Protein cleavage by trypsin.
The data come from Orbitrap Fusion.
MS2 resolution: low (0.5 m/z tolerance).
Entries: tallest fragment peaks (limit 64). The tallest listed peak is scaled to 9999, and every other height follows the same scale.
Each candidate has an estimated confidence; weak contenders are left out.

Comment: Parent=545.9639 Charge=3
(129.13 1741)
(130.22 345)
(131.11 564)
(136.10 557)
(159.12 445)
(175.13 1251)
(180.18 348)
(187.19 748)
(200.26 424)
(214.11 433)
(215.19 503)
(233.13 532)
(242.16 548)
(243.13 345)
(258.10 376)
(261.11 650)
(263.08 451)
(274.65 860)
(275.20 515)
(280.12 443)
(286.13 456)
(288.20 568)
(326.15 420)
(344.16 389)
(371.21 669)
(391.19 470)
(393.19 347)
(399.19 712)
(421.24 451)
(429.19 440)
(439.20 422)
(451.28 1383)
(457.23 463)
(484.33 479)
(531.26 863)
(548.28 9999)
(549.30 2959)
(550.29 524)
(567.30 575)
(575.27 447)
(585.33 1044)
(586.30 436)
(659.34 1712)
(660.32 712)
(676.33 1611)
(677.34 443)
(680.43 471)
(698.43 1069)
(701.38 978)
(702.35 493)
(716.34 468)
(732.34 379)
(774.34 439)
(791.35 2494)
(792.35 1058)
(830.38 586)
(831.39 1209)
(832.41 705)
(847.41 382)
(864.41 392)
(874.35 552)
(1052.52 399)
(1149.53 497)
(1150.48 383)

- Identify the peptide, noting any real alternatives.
  #1 LKELTLM[Oxidation]DQPYIR	very strong, 99%

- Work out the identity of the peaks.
  175.13 y1 | 288.20 y2 | 451.28 y3 | 548.28 y4 | 274.65 y4 2+ | 676.33 y5 | 791.35 y6 | 242.16 b2 | 371.21 b3 | 484.33 b4 | 585.33 b5 | 698.43 b6 | 531.26 y4-NH3 | 659.34 y5-NH3 | 774.34 y6-NH3 | 567.30 b5-H2O | 680.43 b6-H2O | 214.11 a2 | 136.10 imm(Y) | 549.30 y4 M+1 | 586.30 b5 M+1 | 660.32 y5-NH3 M+1 | 677.34 y5 M+1 | 792.35 y6 M+1

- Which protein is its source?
  Elongation factor Ts (tsf, Q116Q3), residues 154 to 166.